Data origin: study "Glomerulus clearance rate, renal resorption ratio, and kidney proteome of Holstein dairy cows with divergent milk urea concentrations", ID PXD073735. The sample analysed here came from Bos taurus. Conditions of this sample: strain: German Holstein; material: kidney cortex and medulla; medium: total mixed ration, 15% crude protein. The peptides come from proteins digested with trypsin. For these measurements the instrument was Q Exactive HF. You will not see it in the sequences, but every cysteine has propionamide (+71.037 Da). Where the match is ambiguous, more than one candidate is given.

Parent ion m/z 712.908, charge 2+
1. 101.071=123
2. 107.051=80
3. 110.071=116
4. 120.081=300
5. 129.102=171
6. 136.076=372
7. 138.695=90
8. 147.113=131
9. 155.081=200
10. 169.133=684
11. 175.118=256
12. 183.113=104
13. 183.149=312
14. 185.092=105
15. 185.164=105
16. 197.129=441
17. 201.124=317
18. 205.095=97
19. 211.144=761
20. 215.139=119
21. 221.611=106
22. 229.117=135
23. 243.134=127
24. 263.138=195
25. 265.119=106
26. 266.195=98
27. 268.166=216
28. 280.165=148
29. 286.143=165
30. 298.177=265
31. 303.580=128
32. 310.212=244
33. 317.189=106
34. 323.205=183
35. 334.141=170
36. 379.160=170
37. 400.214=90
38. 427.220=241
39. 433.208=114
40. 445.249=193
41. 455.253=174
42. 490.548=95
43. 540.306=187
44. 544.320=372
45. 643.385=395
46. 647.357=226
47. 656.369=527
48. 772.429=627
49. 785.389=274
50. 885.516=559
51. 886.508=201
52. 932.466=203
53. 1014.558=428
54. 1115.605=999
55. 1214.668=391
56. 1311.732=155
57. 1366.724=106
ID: IPVTELEVVQAAR
Match confidence: 99%
Mods: none | Formula: C63H109N17O20 | Backbone bonds with an ion: 11 of 12 | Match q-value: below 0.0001 | Protein: Pitrilysin metalloproteinase 1 (PITRM1, F1MFA3) | Taxon: Bos taurus | Observed mass: 1423.801 Da
Annotated peaks:
1. 101.071=123 Q immonium
2. 107.051=80 ?
3. 110.071=116 ?
4. 120.081=300 ?
5. 129.102=171 ?
6. 136.076=372 ?
7. 138.695=90 ?
8. 147.113=131 ?
9. 155.081=200 ?
10. 169.133=684 int PV-CO
11. 175.118=256 y1+
12. 183.113=104 int VT-H2O
13. 183.149=312 a2+
14. 185.092=105 ?
15. 185.164=105 ?
16. 197.129=441 int PV
17. 201.124=317 int VT
18. 205.095=97 ?
19. 211.144=761 b2+
20. 215.139=119 int EL-CO
21. 221.611=106 ?
22. 229.117=135 int EV
23. 243.134=127 int EL
24. 263.138=195 ?
25. 265.119=106 ?
26. 266.195=98 ?
27. 268.166=216 ?
28. 280.165=148 int PVT-H2O
29. 286.143=165 ?
30. 298.177=265 int PVT
31. 303.580=128 ?
32. 310.212=244 b3+
33. 317.189=106 y3+
34. 323.205=183 ?
35. 334.141=170 ?
36. 379.160=170 ?
37. 400.214=90 ?
38. 427.220=241 int PVTE
39. 433.208=114 ?
40. 445.249=193 y4+
41. 455.253=174 ?
42. 490.548=95 ?
43. 540.306=187 b5+
44. 544.320=372 y5+
45. 643.385=395 y6+
46. 647.357=226 y12-H2O++
47. 656.369=527 y12++
48. 772.429=627 y7+
49. 785.389=274 ?
50. 885.516=559 y8+
51. 886.508=201 ?
52. 932.466=203 ?
53. 1014.558=428 y9+
54. 1115.605=999 y10+
55. 1214.668=391 y11+
56. 1311.732=155 y12+
57. 1366.724=106 ?